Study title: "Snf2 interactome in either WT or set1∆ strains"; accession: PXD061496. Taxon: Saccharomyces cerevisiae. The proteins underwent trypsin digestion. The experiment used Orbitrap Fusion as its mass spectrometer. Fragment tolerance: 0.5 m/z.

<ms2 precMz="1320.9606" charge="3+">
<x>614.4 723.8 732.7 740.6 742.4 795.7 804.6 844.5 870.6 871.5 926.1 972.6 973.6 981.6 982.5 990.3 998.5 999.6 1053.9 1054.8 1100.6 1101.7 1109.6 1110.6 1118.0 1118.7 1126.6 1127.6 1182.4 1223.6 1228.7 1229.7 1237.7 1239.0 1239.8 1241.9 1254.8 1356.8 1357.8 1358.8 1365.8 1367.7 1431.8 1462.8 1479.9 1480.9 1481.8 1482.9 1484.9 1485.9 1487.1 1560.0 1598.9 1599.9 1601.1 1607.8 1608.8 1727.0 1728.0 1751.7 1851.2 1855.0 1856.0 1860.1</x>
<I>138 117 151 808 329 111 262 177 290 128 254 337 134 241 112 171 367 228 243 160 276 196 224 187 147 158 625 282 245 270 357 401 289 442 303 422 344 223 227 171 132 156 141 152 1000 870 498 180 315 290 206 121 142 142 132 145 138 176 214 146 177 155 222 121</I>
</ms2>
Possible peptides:
1. FQALQQQQQQQQNQQQQN(deam)QQPQQQQQQQQNPK | 40%
2. FQALQQQQQQQQNQQQQNQ(deam)QPQQQQQQQQNPK | 20%
3. FQALQQQQQQQQNQQQQNQQ(deam)PQQQQQQQQNPK | 15%
4. FQALQQQQQQQQNQQQQ(deam)NQQPQQQQQQQQNPK | 5%
Species: Saccharomyces cerevisiae
Fragment annotation under the best match:
mz,ion
614.4,y(5)
740.6,y(12)++
742.4,y(6)
804.6,y(13)++
844.5,b(7)
870.6,y(7)
871.5,y(7) 13C
926.1,y(15)++
972.6,b(8)
973.6,b(8) 13C
990.3,y(16)++
998.5,y(8)
999.6,y(8) 13C
1100.6,b(9)
1101.7,b(9) 13C
1109.6,y(9)-NH3 or y(18)-NH3++
1118.0,y(18)++
1126.6,y(9)
1127.6,y(9) 13C
1182.4,y(19)++
1228.7,b(10)
1237.7,y(10)-NH3
1239.0,y(20)++
1241.9,b(20)++
1254.8,y(10)
1356.8,b(11)
1357.8,b(11) 13C
1365.8,y(11)-NH3
1462.8,y(12)-NH3
1479.9,y(12)
1480.9,y(12) 13C
1484.9,b(12)
1485.9,b(12) 13C
1598.9,b(13)
1599.9,b(13) 13C
1607.8,y(13)
1608.8,y(13) 13C
1727.0,b(14)
1728.0,b(14) 13C
1751.7,y(28)++
1855.0,b(15)